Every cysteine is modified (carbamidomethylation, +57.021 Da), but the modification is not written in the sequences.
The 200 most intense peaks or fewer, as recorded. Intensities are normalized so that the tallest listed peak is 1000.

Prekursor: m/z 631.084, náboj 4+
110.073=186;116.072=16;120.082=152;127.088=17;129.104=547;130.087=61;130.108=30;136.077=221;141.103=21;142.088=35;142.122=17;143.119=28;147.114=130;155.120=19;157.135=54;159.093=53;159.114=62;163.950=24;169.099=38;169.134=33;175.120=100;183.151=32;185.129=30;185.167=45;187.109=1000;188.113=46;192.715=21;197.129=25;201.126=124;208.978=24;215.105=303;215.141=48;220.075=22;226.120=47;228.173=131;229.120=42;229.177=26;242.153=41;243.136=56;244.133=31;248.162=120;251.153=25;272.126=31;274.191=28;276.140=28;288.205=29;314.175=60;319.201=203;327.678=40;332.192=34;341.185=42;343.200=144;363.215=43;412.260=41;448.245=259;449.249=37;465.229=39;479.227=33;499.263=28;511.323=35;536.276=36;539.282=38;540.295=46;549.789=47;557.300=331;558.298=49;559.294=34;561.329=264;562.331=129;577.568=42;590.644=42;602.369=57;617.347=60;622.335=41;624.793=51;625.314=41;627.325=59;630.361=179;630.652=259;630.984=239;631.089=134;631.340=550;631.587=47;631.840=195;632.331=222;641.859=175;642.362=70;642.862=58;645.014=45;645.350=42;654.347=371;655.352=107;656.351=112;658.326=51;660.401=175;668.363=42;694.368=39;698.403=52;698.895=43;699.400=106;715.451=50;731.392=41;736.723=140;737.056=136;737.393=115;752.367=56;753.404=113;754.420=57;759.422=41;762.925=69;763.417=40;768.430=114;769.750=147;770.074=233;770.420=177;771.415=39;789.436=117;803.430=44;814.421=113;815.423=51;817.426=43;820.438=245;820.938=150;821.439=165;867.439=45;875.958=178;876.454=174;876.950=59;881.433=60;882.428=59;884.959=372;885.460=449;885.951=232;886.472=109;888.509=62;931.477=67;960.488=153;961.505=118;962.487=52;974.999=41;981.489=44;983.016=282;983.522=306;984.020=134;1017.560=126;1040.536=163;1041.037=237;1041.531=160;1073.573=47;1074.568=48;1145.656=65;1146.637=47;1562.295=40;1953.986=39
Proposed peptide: DVVKDPVEDELHKEVEVIEATK
Assignment confidence: firm
Elemental formula: C110H181N27O40
Backbone bonds with an ion: 20 of 21
Protein's organism: Homo sapiens
Annotated peaks:
ion	m/z
imm(H)	110.07
y2-NH3++	116.07
y1-H2O	129.10
y1-NH3	130.09
y1-H2O 13C	130.11
y1	147.11
internal PV-CO	169.13
a2	187.11
a2 13C	188.11
internal PV	197.13
internal VE-CO	201.13
b2	215.11
internal EL-CO	215.14
internal VK	228.17
internal VE	229.12
internal VK 13C	229.18
internal EL	243.14
internal KD	244.13
y2	248.16
internal LH	251.15
b3	314.18
y3	319.20
b6++	327.68
internal KDP	341.19
internal VKD	343.20
y4	448.25
y4 13C	449.25
b5-H2O	539.28
b5	557.30
b5 13C	558.30
y5	561.33
y5 13C	562.33
precursor++++	631.09
y11++	641.86
y11++ 13C	642.36
y11++ 13C2	642.86
b6	654.35
b6 13C	655.35
y6	660.40
y12++	698.40
y19+++	736.72
y19+++ 13C	737.06
y19+++ 13C2	737.39
y13-NH3++	754.42
y13++	762.93
y20+++	769.75
y7	789.44
b14++	817.43
y14++	820.44
y14++ 13C	820.94
y14++ 13C2	821.44
y15-H2O++	875.96
y15-H2O++ 13C	876.45
y15-H2O++ 13C2	876.95
y15++	884.96
y15++ 13C	885.46
y8	888.51
b16++	931.48
y17++	983.02
y17++ 13C	983.52
y17++ 13C2	984.02
y9	1017.56
y18++	1040.54
y18++ 13C	1041.04
y18++ 13C2	1041.53
y10	1145.66

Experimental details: Organism of origin: Homo sapiens. Fragmentation was done with HCD.